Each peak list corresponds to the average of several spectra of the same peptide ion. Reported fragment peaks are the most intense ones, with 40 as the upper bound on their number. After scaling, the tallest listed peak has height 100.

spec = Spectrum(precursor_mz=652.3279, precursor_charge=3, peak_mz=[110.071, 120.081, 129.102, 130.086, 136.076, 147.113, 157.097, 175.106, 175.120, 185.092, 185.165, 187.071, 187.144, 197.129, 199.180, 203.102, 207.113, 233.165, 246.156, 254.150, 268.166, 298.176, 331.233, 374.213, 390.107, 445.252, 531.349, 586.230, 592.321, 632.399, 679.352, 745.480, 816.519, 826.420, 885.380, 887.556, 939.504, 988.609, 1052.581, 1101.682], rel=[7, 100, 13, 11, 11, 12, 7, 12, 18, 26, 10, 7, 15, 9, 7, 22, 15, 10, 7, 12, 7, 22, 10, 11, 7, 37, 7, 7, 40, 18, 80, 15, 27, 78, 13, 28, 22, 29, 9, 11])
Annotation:
* 175.120 = y1+ +R
* 246.156 = y2+ +A
* 374.213 = y3+ +Q
* 445.252 = y4+ +A
* 592.321 = y5+ +F
* 679.352 = y6+ +S
* 826.420 = y7+ +F
* 939.504 = y8+ +L
* 1052.581 = y9+ +L
* 187.071 = b2+ +EG
* 885.380 = b8-H2O+
* 390.107 = int(NC[+57.0215]N[+0.9840])
* 120.081 = imm F
Proposed sequence: EGINC[+57.0215]N[+0.9840]LTLLFSFAQAR
Chance of being right: 50%
Other contenders: EGIN[+0.9840]C[+57.0215]NLTLLFSFAQAR (confidence 50%)
Positional isomers that this scan does not fully resolve.

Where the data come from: The sample material stems from Escherichia coli. Fragmented by HCD.